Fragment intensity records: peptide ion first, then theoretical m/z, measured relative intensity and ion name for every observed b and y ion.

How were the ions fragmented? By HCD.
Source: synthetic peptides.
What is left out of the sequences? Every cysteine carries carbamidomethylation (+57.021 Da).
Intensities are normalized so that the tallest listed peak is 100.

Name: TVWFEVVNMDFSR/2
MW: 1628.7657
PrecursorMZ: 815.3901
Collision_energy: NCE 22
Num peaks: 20
175.12 3 y1
201.12 16 b2
262.15 7 y2
387.20 28 b3
409.22 9 y3
524.25 16 y4
534.27 15 b4
655.29 12 y5
663.31 19 b5
715.33 100 y11^2+
762.38 21 b6
769.33 55 y6
861.45 10 b7
868.40 61 y7
967.47 43 y8
975.49 3 b8
1096.51 45 y9
1106.53 5 b9
1243.58 38 y10
1429.66 18 y11

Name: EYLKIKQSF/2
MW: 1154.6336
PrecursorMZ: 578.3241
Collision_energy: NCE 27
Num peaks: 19
166.09 80 y1
253.12 88 y2
293.11 92 b2
375.73 16 y6^2+
381.18 23 y3
406.20 22 b3
432.27 49 y7^2+
452.27 11 b7^2+
495.78 33 b8^2+
509.27 67 y4
513.80 49 y8^2+
534.29 6 b4
622.36 73 y5
647.38 38 b5
750.45 100 y6
775.47 20 b6
863.53 81 y7
903.53 29 b7
990.56 11 b8

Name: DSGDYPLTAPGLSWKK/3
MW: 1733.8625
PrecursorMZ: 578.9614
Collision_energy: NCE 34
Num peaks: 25
147.11 13 y1
203.07 35 b2
260.09 15 b3
275.21 10 y2
375.11 22 b4
408.24 46 y7^2+
443.76 7 y8^2+
461.29 8 y3
494.28 4 y9^2+
538.18 12 b5
548.32 14 y4
550.83 5 y10^2+
599.35 49 y11^2+
635.23 5 b6
661.40 5 y5
680.88 13 y12^2+
718.42 16 y6
738.40 2 y13^2+
748.31 2 b7
766.91 4 y14^2+
815.48 100 y7
886.51 27 y8
987.56 46 y9
1100.65 13 y10
1197.70 11 y11